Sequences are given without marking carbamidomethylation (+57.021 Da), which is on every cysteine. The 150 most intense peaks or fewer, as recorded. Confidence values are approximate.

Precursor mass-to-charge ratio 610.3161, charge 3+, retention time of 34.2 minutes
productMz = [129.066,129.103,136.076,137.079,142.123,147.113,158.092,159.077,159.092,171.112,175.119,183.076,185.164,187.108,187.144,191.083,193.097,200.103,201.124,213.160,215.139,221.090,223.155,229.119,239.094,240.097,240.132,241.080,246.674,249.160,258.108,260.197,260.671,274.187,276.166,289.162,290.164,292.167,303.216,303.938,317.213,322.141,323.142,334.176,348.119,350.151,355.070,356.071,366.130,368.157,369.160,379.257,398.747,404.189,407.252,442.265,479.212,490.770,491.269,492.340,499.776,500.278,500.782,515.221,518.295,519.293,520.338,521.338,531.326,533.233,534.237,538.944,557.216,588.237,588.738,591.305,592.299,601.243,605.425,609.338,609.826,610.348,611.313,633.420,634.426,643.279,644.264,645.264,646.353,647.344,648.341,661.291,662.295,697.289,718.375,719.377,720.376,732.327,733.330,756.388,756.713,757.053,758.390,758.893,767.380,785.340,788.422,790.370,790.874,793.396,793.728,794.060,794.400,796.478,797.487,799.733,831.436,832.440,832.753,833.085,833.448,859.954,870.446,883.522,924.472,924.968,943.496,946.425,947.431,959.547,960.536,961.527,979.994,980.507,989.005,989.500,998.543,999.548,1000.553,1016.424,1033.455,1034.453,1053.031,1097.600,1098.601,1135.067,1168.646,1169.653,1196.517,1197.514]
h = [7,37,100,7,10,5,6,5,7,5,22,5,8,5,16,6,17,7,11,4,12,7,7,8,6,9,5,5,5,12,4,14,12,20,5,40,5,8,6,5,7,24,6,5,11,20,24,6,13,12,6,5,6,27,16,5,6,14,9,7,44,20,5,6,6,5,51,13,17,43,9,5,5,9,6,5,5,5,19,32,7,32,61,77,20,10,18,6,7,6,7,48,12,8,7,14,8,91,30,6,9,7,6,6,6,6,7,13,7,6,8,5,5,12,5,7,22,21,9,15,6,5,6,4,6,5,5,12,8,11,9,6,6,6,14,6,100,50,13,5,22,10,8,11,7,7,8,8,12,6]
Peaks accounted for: 175.119 y1 | 289.162 y3 | 404.189 y4 | 533.233 y5 | 661.291 y6 | 732.327 y7 | 946.425 y9 | 1033.455 y10 | 1196.517 y11 | 407.252 b3 | 520.338 b4 | 260.671 b4(2+) | 633.420 b5 | 317.213 b5(2+) | 796.478 b6 | 398.747 b6(2+) | 883.522 b7 | 442.265 b7(2+) | 998.543 b8 | 499.776 b8(2+) | 1097.600 b9 | 1168.646 b10 | 158.092 y1-NH3 | 515.221 y5-H2O | 643.279 y6-H2O | 644.264 y6-NH3 | 322.141 y6-H2O(2+) | 1016.424 y10-NH3 | 490.770 b8-H2O(2+) | 379.257 a3 | 492.340 a4 | 605.425 a5 | 171.112 VA internal | 200.103 AQ internal | 240.097 QE-H2O internal | 258.108 QE internal | 348.119 YSD-H2O internal | 366.130 YSD internal | 479.212 IYSD internal | 136.076 immonium Y | 137.079 immonium Y iso1 | 290.164 y3 iso1 | 491.269 b8-H2O(2+) iso1 | 500.278 b8(2+) iso1 | 500.782 b8(2+) iso2 | 521.338 b4 iso1 | 534.237 y5 iso1 | 634.426 b5 iso1 | 645.264 y6-NH3 iso1 | 662.295 y6 iso1 | 733.330 y7 iso1 | 797.487 b6 iso1 | 947.431 y9 iso1 | 999.548 b8 iso1 | 1000.553 b8 iso2 | 1034.453 y10 iso1 | 1098.601 b9 iso1 | 1169.653 b10 iso1 | 1197.514 y11 iso1
Best candidate: RHILIYSDVAQEDGGR
Probability correct: 99%
Mass error: +2.0 ppm | Backbone bonds with an ion: 12 of 15 | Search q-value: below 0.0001 | Observed mass: 1827.926 Da

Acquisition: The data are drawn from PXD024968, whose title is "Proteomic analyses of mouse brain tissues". The sample derives from Mus musculus. The peptides come from proteins digested with trypsin. Fragmentation: HCD; instrument: Q Exactive HF.